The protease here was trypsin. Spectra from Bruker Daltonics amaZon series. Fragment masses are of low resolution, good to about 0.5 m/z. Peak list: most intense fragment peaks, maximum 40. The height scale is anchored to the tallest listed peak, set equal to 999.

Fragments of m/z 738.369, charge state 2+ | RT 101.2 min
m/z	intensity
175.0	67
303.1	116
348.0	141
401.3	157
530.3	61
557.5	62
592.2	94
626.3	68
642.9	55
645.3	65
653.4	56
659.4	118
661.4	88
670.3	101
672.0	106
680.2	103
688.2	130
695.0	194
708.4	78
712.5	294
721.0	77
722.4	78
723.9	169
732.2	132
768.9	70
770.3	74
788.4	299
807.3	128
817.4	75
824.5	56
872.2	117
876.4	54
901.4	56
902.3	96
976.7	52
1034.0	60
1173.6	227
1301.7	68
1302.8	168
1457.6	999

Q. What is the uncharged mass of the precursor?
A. By the relation M = (m/z − 1.00728) × 2, M is 1474.723 Da.

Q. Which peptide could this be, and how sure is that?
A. SVEQMIEEQVQR
Assignment confidence: 0.99

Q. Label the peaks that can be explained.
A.
y2: 303.1
y4: 530.3
b5-H2O: 557.5
y10 2+: 645.3
y5: 659.4
b6-H2O: 670.3
b6: 688.2
y11 2+: 695.0
y6-H2O: 770.3
y6: 788.4
b7: 817.4
y7: 901.4
b10: 1173.6
b11: 1301.7

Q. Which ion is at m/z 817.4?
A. The identity of the m/z 817.4 peak is b7: the first 7 residues (SVEQMIE), charge 1+.

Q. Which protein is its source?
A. Cytidylate kinase-like family protein (dnm_043030, A0A975BMJ2), residues 5 to 16.

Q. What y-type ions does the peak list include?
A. y2, y4, y5, y6, y7, y10 and y11.

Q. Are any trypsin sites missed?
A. None present.